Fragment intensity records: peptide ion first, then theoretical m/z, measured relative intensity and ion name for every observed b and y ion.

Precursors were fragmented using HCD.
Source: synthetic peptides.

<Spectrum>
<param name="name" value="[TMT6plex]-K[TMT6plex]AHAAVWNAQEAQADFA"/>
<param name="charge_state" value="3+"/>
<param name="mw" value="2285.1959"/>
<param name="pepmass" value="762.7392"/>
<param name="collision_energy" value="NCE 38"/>
<mzs>237.123 294.218 329.736 398.266 433.784 469.303 518.837 587.428 611.877 658.465 668.898 704.417 768.446 795.524 832.967 866.561 868.486 937.598 1025.547 1036.667 1222.746 1336.789</mzs>
<intensities>18 1 1 14 26 71 100 8 30 5 87 63 23 6 17 5 5 6 1 8 2 1</intensities>
<annotation>"y2" "b1++" "b2++" "b3++" "b4++" "b5++" "b6++" "b1" "b7++" "b2" "b8++" "b9++" "b10++" "b3" "b11++" "b4" "b12++" "b5" "b15++" "b6" "b7" "b8"</annotation>
</Spectrum>

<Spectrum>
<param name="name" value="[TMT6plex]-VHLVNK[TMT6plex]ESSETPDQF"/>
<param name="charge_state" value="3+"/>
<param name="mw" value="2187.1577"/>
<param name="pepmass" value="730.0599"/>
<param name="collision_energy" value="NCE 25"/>
<mzs>166.086 294.145 506.225 575.379 607.272 639.900 683.416 726.932 791.454 841.978 948.017 1012.047</mzs>
<intensities>5 8 32 5 6 6 6 7 33 100 26 10</intensities>
<annotation>"y1" "y2" "y4" "b6++" "y5" "b7++" "b8++" "b9++" "b10++" "b11++" "b13++" "b14++"</annotation>
</Spectrum>

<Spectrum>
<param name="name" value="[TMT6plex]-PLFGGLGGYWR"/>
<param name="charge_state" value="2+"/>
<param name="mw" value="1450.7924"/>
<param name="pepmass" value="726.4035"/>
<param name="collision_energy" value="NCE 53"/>
<mzs>175.119 327.223 361.198 440.307 524.262 581.283 587.375 638.305 644.397 701.418 808.410 814.502 865.432 871.524 928.545</mzs>
<intensities>100 10 14 58 3 3 17 4 22 42 2 4 3 8 3</intensities>
<annotation>"y1" "b1" "y2" "b2" "y3" "y4" "b3" "y5" "b4" "b5" "y7" "b6" "y8" "b7" "b8"</annotation>
</Spectrum>